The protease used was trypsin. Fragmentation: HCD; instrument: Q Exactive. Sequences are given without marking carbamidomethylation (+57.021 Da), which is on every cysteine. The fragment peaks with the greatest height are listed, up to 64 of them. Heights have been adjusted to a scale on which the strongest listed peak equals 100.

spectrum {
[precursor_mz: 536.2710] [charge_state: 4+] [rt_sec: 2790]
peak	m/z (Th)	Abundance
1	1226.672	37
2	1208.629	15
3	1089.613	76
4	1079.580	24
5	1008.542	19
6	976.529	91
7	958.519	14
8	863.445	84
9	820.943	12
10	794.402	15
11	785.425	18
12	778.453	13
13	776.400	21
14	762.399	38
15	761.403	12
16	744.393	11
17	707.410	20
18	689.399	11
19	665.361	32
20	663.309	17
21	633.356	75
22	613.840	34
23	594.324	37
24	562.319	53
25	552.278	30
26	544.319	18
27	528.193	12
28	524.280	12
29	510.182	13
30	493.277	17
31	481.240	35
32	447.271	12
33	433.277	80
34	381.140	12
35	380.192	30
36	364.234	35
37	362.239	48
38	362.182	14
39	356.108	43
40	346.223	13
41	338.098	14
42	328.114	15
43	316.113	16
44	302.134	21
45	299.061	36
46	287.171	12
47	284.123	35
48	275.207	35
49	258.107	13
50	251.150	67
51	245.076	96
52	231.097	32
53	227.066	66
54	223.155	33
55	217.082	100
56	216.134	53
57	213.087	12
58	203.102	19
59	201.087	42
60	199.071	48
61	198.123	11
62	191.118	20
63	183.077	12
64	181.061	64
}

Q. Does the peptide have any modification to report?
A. Modifications to report: none.

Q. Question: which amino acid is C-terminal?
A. K (lysine).

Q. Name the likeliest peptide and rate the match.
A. GAEDEATEIHLLTEAEASKK
Conf.: 99%

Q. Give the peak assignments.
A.
258.107  b3
275.207  y2
284.123  internal EAT-H2O
287.171  internal ASK
302.134  internal EAT
316.113  internal AED
362.182  internal EIH-H2O
362.239  y3
364.234  internal IHL
380.192  internal EIH
433.277  y4
481.240  internal TEIH
493.277  internal EIHL
562.319  y5
613.840  y11 2+
633.356  y6
744.393  y7-H2O
762.399  y7
785.425  y14 2+
820.943  y15 2+
863.445  y8
958.519  y9-H2O
976.529  y9
1089.613  y10
1226.672  y11